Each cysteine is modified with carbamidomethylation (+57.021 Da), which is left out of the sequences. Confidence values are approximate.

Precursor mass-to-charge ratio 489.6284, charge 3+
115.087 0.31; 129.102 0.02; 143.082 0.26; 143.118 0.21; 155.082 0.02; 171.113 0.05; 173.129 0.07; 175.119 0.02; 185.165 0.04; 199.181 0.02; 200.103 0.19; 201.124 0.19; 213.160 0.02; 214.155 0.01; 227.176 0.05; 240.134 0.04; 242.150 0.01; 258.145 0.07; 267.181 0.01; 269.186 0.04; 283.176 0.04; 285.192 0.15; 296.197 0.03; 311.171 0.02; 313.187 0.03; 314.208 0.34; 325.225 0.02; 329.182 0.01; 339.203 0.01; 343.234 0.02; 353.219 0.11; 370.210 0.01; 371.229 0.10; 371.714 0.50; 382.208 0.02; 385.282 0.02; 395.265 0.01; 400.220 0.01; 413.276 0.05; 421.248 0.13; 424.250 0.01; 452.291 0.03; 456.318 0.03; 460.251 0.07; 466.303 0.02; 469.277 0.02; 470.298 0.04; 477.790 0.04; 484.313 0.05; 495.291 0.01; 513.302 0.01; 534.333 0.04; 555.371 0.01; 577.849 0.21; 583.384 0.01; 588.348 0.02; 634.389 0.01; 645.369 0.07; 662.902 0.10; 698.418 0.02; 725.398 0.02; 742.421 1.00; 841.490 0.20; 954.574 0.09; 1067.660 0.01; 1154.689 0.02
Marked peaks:
ion	m/z
y1 +R	175.12
y4 +SPT	460.25
y5 +K	588.35
y6 +G	645.37
y7 +P	742.42
y7 2+	371.71
y8 +V	841.49
y8 2+	421.25
y9 +I	954.57
y9 2+	477.79
y10 +L	1067.66
y10 2+	534.33
y11 +S	1154.69
y11 2+	577.85
y12 2+ +I	634.39
y13 2+ +G	662.90
y14 2+ +A	698.42
b2 +AA	143.08
b3 +G	200.10
b4 +I	313.19
b5 +S	400.22
b6 +L	513.30
y7-NH3	725.40
y9-NH3 2+	469.28
b5-H2O	382.21
b6-H2O	495.29
a2	115.09
a4	285.19
internal GI-CO	143.12
internal PG	155.08
internal GI	171.11
internal IS-CO	173.13
internal IV-CO	185.17
internal LI-CO	199.18
internal IS	201.12
internal IV	213.16
internal LI	227.18
internal GIS-H2O	240.13
internal AGI	242.15
internal GIS	258.15
internal PGK	283.18
internal ISL-H2O	296.20
internal ISL	314.21
internal AGIS	329.18
internal PGKS	370.21
internal GISL	371.23
internal SLIV	413.28
Likeliest peptide: AAGISLIVPGKSPTR, very high, 99%
Modified residues: none | Chemical formula: C65H115N19O19 | Error: +1.2 ppm | Intensity explained: 91% | Backbone bonds with an ion: 12 of 14

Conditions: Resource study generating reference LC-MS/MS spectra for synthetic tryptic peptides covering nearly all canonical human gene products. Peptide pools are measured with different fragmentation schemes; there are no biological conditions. Sample details: run type: standard. Fragmentation method: HCD. These are synthetic peptides, not a digest.